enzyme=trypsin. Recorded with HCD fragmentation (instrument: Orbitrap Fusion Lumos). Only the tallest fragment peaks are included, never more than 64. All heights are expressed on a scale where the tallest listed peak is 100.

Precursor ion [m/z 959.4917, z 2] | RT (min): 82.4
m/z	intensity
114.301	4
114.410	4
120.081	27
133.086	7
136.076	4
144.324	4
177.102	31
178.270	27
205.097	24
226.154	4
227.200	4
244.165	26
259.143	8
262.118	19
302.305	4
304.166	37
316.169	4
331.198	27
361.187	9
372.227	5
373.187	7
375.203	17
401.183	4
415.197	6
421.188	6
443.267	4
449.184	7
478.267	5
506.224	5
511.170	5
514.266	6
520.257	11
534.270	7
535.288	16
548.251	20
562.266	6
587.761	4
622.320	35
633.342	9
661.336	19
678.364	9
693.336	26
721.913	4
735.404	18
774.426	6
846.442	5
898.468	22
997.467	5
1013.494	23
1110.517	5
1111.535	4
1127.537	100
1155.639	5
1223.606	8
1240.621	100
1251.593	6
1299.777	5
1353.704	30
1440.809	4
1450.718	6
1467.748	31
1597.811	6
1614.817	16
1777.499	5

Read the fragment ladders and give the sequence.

For the precursor at m/z 959.4917 in charge state 2+, the neutral mass is 1916.969 Da.

The y series goes from the C-terminus, and its starting value is water plus a proton (19.018):
y2 244.165: +225.147 = perhaps K + P (order unknown)
y3 331.198: +87.033 = S
y4 478.267: +147.069 = F
y5 535.288: +57.021 = G
y6 622.320: +87.032 = S
y7 735.404: +113.084 = L/I
y8 898.468: +163.064 = Y
y9 1013.494: +115.026 = D
y10 1127.537: +114.043 = N
y11 1240.621: +113.084 = L/I
y12 1353.704: +113.083 = L/I
y13 1467.748: +114.044 = N
y14 1614.817: +147.069 = F
From the end of the y ladder to the whole peptide (MH+): 303.16 = perhaps F + R (order unknown)

We read the b series from the N-terminus, starting from a proton (1.007):
b2 205.097: +204.090 = perhaps F + G (order unknown)
b3 304.166: +99.069 = V
b(n) 678.364: +374.198 = a stretch that the mass alone does not identify

These singly charged ions give only part of the sequence: <204.090>VFNLLNDYLSGFS<225.147>. L = Leu or Ile.

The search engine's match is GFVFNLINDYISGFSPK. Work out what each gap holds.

GF accounts for the 204.090 gap (calc. 204.090).
PK accounts for the 225.147 gap (calc. 225.148).
Total: 1916.967 Da calculated, 1916.969 Da from the precursor.

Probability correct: 99%
Peak assignments: 244.17 -> y2 | 331.20 -> y3 | 478.27 -> y4 | 535.29 -> y5 | 622.32 -> y6 | 735.40 -> y7 | 898.47 -> y8 | 1013.49 -> y9 | 1127.54 -> y10 | 1240.62 -> y11 | 1353.70 -> y12 | 1467.75 -> y13 | 1614.82 -> y14 | 205.10 -> b2 | 304.17 -> b3 | 678.36 -> b6 | 226.15 -> y2-H2O | 1110.52 -> y10-NH3 | 1450.72 -> y13-NH3 | 548.25 -> b5-NH3 | 661.34 -> b6-NH3 | 774.43 -> b7-NH3 | 177.10 -> a2 | 262.12 -> internal FN | 361.19 -> internal VFN | 375.20 -> internal FNL | 506.22 -> internal INDY | 120.08 -> imm. F | 136.08 -> imm. Y